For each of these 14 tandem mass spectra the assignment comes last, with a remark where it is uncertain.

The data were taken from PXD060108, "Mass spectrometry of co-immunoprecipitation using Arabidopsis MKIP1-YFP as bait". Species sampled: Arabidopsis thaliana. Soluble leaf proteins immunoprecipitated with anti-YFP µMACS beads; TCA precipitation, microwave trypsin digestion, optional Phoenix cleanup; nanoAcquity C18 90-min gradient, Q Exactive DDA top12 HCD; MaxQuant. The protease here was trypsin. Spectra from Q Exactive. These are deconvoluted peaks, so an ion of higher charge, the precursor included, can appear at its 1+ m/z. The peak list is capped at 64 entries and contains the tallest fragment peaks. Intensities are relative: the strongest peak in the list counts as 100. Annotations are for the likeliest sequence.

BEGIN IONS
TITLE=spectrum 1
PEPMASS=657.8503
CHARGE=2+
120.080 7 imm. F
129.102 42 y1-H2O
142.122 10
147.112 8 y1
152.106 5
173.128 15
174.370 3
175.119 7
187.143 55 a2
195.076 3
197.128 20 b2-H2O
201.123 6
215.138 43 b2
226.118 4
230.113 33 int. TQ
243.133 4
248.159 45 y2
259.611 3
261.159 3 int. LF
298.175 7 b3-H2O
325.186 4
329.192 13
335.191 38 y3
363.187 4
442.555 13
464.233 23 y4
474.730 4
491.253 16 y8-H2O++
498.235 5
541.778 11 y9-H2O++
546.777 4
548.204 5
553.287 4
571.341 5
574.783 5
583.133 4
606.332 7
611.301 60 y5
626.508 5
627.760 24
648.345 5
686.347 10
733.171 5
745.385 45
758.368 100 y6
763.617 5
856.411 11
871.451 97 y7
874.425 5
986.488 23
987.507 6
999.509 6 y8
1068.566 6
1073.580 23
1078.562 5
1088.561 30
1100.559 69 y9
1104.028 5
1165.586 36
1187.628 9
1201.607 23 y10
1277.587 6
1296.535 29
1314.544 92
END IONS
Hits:
* ITTQLFFESTK (0.99)

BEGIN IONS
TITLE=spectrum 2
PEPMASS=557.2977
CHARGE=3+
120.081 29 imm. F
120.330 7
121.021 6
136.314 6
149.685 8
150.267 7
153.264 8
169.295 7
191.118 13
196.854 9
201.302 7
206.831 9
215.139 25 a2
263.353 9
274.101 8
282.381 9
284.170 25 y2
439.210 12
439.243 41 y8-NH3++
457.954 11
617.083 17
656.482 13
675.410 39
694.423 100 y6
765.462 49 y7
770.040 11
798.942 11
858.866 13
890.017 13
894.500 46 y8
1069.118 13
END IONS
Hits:
* ELIDSAFEAPLSLHK (0.90)

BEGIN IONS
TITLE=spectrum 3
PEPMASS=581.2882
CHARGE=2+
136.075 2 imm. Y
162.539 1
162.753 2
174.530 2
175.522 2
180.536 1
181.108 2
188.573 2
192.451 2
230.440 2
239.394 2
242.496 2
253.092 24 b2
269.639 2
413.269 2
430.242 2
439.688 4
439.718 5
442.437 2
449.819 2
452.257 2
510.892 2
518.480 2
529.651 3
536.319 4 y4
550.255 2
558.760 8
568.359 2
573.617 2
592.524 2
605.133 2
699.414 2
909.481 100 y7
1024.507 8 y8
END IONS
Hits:
* HDPFEVYVR (0.90)

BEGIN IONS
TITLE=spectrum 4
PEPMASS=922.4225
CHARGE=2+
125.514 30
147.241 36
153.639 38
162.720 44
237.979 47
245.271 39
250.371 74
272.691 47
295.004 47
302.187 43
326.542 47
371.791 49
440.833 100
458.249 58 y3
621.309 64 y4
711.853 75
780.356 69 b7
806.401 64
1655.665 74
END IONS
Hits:
* LYTNNSSQEWYPWR (0.60)

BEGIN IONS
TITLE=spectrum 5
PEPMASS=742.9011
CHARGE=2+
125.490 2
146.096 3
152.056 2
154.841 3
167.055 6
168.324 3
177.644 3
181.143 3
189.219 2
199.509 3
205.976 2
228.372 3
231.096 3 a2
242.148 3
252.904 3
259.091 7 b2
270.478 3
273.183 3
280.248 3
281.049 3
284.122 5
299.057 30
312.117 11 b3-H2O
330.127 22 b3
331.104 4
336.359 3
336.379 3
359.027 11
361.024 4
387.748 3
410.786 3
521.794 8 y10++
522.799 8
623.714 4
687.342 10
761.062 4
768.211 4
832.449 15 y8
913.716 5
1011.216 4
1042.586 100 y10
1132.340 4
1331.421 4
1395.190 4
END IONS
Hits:
* EEAIPIGNQTAITK (0.90)

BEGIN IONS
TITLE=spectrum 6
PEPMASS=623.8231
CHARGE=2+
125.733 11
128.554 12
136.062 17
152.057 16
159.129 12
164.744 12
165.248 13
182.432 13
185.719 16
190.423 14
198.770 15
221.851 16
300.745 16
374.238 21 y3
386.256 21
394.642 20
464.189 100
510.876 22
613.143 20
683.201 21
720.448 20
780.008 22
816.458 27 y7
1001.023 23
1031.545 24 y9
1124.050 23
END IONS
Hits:
* TNTNTVQNVQK (0.90)

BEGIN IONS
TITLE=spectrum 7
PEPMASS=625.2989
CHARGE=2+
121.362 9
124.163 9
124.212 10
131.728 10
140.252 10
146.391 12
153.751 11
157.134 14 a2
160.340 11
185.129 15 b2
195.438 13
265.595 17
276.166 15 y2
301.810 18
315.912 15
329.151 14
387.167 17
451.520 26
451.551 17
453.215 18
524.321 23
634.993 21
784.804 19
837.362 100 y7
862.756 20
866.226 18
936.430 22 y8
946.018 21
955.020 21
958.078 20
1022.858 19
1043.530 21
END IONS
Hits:
* IAEVSEETDTR (0.90)

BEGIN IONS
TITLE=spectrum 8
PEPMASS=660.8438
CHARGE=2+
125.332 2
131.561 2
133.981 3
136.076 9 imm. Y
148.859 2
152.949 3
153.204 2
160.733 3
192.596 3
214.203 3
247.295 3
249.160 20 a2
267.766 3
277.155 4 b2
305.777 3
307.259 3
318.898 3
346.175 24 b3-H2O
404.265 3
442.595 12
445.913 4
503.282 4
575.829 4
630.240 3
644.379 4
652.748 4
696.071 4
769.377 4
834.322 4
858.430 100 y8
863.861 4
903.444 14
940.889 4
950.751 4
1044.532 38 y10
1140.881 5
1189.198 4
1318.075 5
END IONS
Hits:
* YISVPATTSEPR (0.60)

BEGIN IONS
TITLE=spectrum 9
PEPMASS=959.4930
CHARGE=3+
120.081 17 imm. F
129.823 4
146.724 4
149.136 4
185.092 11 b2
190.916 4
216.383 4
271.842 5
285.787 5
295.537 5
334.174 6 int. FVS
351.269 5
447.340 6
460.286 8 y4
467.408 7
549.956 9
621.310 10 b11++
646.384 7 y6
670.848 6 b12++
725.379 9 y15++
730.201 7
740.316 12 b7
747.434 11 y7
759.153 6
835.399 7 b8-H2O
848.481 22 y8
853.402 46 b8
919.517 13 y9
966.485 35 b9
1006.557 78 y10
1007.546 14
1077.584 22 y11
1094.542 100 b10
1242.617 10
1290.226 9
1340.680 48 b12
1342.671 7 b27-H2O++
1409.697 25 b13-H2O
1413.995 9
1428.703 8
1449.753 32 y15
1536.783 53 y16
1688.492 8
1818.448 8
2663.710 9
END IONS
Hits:
* (+42.01)-AATSEHTILQFVSPSSTASATTSVLTAR (0.99)

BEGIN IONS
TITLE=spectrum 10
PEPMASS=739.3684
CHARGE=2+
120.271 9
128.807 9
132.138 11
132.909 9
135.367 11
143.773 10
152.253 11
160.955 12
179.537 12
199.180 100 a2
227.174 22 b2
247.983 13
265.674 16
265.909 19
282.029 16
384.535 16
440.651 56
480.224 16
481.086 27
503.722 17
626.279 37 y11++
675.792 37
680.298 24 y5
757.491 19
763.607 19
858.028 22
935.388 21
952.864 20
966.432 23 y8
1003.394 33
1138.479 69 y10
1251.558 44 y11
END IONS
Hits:
* LILGDGQTFDENR (0.90)

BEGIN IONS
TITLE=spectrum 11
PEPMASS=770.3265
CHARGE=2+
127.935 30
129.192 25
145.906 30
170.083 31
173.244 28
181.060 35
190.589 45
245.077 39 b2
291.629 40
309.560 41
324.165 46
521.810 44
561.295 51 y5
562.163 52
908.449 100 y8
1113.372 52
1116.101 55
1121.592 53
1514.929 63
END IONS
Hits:
* DEEEEAEFNAQTK (0.90)

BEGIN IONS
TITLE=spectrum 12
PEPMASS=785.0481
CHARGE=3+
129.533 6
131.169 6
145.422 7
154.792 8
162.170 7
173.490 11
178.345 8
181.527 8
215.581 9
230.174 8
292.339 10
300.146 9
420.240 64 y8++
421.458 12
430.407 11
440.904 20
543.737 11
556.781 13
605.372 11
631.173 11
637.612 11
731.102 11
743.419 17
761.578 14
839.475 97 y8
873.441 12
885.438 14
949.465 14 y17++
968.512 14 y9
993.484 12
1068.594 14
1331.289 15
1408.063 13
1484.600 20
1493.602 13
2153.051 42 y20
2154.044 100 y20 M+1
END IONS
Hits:
* EAPASEEQNDSKVEPPNIVGSR (0.60)

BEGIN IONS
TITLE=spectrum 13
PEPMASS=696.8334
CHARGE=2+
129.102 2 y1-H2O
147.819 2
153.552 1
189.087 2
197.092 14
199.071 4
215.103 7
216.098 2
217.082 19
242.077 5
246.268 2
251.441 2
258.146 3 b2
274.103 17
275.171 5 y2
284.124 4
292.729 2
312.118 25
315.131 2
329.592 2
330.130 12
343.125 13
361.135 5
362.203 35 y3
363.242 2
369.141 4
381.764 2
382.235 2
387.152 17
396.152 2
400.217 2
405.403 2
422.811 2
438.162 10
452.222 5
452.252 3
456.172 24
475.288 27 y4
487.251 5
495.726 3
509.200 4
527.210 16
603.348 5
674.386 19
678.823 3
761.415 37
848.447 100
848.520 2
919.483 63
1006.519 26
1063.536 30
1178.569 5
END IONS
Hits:
* KEESNGEGSLSQK (0.90)

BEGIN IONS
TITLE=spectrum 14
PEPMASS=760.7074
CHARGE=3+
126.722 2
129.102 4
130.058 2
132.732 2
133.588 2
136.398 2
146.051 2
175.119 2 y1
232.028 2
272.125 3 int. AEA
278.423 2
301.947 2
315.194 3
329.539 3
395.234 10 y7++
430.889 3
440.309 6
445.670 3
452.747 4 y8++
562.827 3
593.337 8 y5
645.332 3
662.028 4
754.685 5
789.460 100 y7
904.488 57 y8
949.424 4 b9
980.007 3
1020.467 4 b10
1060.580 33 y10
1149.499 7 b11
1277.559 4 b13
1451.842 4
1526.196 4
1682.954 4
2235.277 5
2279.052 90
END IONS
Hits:
* KSQSQSTSDAEAGVDPVGFLTR (0.90)